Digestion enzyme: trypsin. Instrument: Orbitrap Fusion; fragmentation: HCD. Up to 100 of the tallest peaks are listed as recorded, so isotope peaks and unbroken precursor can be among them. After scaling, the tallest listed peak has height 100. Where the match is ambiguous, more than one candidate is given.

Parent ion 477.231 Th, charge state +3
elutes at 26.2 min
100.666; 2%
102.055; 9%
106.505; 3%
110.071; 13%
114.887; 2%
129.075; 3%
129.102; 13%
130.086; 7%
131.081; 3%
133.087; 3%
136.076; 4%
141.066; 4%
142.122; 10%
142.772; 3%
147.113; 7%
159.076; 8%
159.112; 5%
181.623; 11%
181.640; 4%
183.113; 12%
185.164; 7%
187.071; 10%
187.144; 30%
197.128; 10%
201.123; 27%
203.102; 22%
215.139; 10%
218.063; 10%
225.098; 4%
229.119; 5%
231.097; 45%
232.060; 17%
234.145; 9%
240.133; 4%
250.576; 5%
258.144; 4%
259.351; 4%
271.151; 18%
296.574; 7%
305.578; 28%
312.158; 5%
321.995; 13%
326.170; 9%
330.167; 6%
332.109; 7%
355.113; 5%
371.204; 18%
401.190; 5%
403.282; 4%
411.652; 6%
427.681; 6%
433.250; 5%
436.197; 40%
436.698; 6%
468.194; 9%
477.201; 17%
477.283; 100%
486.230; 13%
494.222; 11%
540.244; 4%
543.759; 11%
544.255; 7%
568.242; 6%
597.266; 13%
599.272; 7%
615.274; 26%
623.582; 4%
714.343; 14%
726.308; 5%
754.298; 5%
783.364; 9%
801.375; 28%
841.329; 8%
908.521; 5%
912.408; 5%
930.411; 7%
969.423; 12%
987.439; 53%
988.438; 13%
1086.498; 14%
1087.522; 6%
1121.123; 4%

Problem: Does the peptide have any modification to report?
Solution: The answer is no.

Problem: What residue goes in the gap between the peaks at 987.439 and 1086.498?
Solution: The residue matching the gap of 99.059 is valine (V), residue mass 99.068.

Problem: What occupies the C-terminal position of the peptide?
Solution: K, that is, lysine.

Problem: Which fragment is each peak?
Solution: 147.11 y1 +K, 234.15 y2 +S, 371.20 y3 +H, 486.23 y4 +D, 615.27 y5 +E, 714.34 y6 +V, 801.38 y7 +S, 401.19 y7^2, 930.41 y8 +E, 987.44 y9 +G, 494.22 y9^2, 1086.50 y10 +V, 543.76 y10^2, 215.14 b2 +IT, 129.10 y1-18, 130.09 y1-17, 597.27 y5-18, 783.36 y7-18, 912.41 y8-18, 969.42 y9-18, 599.27 y11-18^2, 197.13 b2-18, 326.17 b3-18, 187.14 a2, 159.08 internal-GE-28, 187.07 internal-GE, 201.12 internal-EV-28, 203.10 internal-TE-28, 225.10 internal-HS, 229.12 internal-EV, 231.10 internal-TE, 330.17 internal-TEV, 102.06 E immonium, 110.07 H immonium, 988.44 y9 M+1

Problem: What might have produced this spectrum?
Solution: ITEVGESVEDHSK, 99%

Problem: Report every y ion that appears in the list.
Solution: y1, y2, y3, y4, y5, y6, y7, y8, y9 and y10.

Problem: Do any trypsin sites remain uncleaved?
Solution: No, none.

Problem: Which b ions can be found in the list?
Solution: b2.